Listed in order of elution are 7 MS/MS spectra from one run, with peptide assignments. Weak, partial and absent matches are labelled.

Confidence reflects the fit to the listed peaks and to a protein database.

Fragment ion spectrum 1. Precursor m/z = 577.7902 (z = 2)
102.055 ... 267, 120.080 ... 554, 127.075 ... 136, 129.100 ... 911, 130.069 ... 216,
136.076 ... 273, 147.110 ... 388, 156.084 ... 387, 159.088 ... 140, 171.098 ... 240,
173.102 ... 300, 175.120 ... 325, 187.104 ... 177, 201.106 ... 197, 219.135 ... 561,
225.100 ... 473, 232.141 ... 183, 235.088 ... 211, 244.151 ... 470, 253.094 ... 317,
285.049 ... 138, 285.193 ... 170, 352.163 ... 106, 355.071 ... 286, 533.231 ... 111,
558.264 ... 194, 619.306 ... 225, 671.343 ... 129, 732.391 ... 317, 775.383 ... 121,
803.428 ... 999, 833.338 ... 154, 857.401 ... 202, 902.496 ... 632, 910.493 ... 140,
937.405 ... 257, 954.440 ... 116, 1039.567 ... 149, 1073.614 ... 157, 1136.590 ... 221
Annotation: 175.120 -> y1 +R | 619.306 -> y5 | 732.391 -> y6 +L | 803.428 -> y7 +A | 902.496 -> y8 +V | 253.094 -> b2 +DH | 352.163 -> b3 +V | 225.100 -> a2 | 102.055 -> imm(E)
Rank 1: DHVALSEVER
Confidence: secure
Modifications: none; Error: -6.0 ppm; Cleavage: one end was not made by the enzyme

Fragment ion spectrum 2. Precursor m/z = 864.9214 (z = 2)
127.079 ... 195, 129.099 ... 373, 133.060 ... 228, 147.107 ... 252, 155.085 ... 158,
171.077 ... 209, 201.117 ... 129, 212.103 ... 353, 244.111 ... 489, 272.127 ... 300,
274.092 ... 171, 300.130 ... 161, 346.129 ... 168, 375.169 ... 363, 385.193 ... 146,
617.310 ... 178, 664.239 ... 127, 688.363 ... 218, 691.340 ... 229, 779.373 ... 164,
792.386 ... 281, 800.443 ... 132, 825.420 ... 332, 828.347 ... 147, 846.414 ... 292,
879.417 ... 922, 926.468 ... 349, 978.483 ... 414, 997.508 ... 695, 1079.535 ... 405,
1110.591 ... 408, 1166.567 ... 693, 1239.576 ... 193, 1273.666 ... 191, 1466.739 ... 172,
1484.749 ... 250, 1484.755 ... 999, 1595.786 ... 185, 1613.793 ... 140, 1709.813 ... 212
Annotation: 688.363 -> y7 | 825.420 -> y8 +H | 926.468 -> y9 +T | 997.508 -> y10 +A | 1110.591 -> y11 +I | 1484.749 -> y14 +PNY | 1466.739 -> y14-H2O | 1595.786 -> y15-NH3 | 375.169 -> internal PNY
Rank 1: DQPNYIATHAGENAVK isolated at M+1
Confidence: probable
Modifications: none

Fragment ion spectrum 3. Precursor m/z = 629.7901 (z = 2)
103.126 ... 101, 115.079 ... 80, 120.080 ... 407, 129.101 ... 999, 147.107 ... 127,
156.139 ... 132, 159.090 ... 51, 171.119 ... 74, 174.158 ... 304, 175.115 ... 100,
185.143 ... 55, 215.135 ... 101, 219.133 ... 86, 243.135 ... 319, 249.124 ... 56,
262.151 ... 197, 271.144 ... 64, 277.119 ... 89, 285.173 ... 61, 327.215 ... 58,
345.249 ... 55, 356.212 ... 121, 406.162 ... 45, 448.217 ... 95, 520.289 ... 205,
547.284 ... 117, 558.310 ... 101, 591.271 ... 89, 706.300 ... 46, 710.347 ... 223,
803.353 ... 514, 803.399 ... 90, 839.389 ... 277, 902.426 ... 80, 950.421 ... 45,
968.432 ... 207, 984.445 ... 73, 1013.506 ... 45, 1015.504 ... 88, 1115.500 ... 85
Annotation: 262.151 -> y2 +SR | 448.217 -> y4 +AD | 547.284 -> y5 +V | 710.347 -> y6 +Y | 839.389 -> y7 +E | 968.432 -> y8 +E | 1115.500 -> y9 +F | 950.421 -> y8-H2O | 406.162 -> internal FEE | 120.080 -> imm(F)
Rank 1: AAFEEYVADSR isolated at M+1
Confidence: secure
Modifications: none

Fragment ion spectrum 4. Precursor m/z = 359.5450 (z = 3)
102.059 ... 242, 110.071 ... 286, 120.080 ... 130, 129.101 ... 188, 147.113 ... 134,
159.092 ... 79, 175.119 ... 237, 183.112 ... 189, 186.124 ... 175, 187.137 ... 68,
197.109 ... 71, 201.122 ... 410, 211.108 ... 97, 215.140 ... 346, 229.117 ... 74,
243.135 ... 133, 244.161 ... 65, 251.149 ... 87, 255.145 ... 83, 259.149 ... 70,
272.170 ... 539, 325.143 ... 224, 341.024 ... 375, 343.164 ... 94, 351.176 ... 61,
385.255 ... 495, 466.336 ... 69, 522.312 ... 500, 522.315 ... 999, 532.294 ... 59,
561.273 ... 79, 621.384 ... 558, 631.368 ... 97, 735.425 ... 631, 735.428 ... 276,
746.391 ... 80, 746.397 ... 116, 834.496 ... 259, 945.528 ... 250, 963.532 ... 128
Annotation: 175.119 -> y1 +R | 272.170 -> y2 +P | 385.255 -> y3 +L | 522.315 -> y4 +H | 621.384 -> y5 +V | 735.425 -> y6 +N | 834.496 -> y7 +V | 963.532 -> y8 +E | 243.135 -> b2 +LE | 255.145 -> y2-NH3 | 945.528 -> y8-H2O | 215.140 -> a2 | 201.122 -> internal EV-CO | 211.108 -> internal EV-H2O | 229.117 -> internal EV | 251.149 -> internal HL | 343.164 -> internal EVN | 351.176 -> internal NVH | 110.071 -> imm(H)
Rank 1: LEVNVHLPR
Confidence: secure
Modifications: none; Error: -0.6 ppm; Cleavage: one end was not made by the enzyme

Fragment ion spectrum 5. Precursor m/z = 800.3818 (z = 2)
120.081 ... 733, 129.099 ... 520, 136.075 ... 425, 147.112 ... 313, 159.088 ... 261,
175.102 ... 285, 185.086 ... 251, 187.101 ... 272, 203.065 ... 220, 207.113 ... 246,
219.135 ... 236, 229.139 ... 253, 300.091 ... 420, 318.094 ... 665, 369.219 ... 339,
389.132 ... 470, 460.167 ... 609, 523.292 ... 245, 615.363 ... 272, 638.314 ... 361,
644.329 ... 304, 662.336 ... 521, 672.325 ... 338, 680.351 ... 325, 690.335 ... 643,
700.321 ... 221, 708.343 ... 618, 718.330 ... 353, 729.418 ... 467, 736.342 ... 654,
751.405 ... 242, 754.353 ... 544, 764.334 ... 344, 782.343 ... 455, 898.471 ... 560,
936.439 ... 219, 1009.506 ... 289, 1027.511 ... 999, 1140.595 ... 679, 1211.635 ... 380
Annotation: 147.112 -> y1 +K | 523.292 -> y4 +NYV | 638.314 -> y5 +N(+0.98) | 751.405 -> y6 +I | 898.471 -> y7 +F | 1027.511 -> y8 +E | 1140.595 -> y9 +I | 1211.635 -> y10 +A | 203.065 -> b2 +DS | 318.094 -> b3 +D | 389.132 -> b4 +A | 460.167 -> b5 +A | 1009.506 -> y8-H2O | 120.081 -> imm(F) | 136.075 -> imm(Y)
Rank 1: DSDAAIEFIN(+0.98)NYVK
Confidence: probable
Modifications: deamidation on N10; Error: +1.6 ppm

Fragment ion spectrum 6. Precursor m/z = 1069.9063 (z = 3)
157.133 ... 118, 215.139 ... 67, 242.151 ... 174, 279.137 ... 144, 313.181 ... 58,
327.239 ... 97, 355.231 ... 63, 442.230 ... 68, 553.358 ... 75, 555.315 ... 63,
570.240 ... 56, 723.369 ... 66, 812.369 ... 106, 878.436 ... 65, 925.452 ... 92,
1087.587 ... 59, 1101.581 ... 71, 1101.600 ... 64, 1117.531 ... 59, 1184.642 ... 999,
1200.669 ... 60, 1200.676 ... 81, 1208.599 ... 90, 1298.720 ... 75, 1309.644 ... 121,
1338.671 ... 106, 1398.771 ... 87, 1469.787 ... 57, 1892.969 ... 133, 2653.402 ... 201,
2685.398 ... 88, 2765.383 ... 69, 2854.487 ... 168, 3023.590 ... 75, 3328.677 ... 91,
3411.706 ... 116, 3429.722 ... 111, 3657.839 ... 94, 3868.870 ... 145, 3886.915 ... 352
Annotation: 1087.587 -> y9 | 1184.642 -> y10 +P | 1398.771 -> y12 +TI | 2653.402 -> y24 | 3023.590 -> y28 | 242.151 -> b3 +AIG | 355.231 -> b4 +I | 555.315 -> b6 +AE | 2765.383 -> y25-NH3 | 1298.720 -> b13-H2O | 1892.969 -> b19-H2O | 157.133 -> a2 | 327.239 -> a4 | 215.139 -> internal TI | 570.240 -> internal PDEEV
Rank 1: AIGIAEPLSLHVDTYGTATIPDEEVIEIIK
Confidence: probable
Modifications: none; Error: +0.3 ppm; Cleavage: one end was not made by the enzyme

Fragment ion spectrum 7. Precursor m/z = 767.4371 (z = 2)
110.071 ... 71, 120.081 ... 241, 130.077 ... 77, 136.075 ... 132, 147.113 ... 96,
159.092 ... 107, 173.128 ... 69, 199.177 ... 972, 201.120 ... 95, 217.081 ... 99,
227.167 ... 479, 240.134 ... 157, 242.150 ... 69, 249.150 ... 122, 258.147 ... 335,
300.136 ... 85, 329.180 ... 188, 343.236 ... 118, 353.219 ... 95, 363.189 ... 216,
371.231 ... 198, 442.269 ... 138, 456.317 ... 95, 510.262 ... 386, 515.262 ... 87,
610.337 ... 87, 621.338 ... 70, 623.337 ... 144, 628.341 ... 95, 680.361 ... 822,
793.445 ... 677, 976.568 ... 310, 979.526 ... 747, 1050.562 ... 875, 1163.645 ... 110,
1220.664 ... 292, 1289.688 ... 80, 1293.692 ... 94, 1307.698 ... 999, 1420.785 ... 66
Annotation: -
Rank 1: unknown

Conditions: The sample was digested using trypsin.